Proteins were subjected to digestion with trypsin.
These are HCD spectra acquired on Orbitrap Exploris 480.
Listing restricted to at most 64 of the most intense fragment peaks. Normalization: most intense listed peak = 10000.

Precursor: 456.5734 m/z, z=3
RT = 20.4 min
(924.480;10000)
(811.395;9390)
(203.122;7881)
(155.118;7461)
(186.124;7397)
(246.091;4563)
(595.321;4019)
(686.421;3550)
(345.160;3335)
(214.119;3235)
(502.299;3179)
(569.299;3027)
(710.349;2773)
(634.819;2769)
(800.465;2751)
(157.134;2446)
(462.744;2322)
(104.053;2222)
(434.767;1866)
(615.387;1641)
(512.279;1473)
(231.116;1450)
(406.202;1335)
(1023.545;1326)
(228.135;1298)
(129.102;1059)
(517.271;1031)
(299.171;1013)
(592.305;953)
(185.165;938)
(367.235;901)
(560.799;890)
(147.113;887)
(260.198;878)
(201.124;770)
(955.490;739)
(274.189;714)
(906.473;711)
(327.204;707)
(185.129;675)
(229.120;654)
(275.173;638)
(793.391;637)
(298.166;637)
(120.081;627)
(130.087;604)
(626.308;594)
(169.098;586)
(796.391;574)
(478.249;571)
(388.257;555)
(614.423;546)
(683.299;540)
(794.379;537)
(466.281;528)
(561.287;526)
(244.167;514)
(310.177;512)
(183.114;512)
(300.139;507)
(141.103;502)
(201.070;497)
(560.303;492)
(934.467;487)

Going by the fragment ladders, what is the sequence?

A neutral mass of 1366.698 Da follows from the precursor at m/z 456.5734 with charge 3+.

The y ions, taken from the C-terminus, build up from water plus a proton (19.018):
y1 147.113: +128.095 = K
y2 310.177: +163.064 = Y
y3 466.281: +156.104 = R
y4 595.321: +129.040 = E
y5 710.349: +115.028 = D
y6 811.395: +101.046 = T
y7 924.480: +113.085 = L/I
y8 1023.545: +99.065 = V
The last y ion falls 344.16 short of MH+, which corresponds to a gap (residues unknown)

Start at 1.007 (a proton) and follow the b series from the N-terminus:
b2 231.116: +230.109 = a mass that would fit E + T, or M + V
b3 345.160: +114.044 = N

Together the steps give {230.109}NVLTDERYK, with each open stretch written as its mass. L stands for leucine or isoleucine, which have the same mass.

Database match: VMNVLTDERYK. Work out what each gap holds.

VM weighs 230.109, for the gap of 230.109.
Its calculated mass is 1366.691 Da, and the precursor gives 1366.698.

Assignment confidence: 99%
What each peak is:
924.480	y7
811.395	y6
203.122	a2
186.124	internal NV-CO
246.091	internal MN
595.321	y4
345.160	b3
214.119	internal NV
569.299	y9^2
710.349	y5
634.819	y10^2
462.744	y7^2
104.053	immonium M
512.279	y8^2
231.116	b2
406.202	y6^2
1023.545	y8
129.102	y1-H2O
147.113	y1
906.473	y7-H2O
327.204	internal NVL
793.391	y6-H2O
298.166	y4^2
130.087	y1-NH3
626.308	y10-NH3^2
466.281	y3
310.177	y2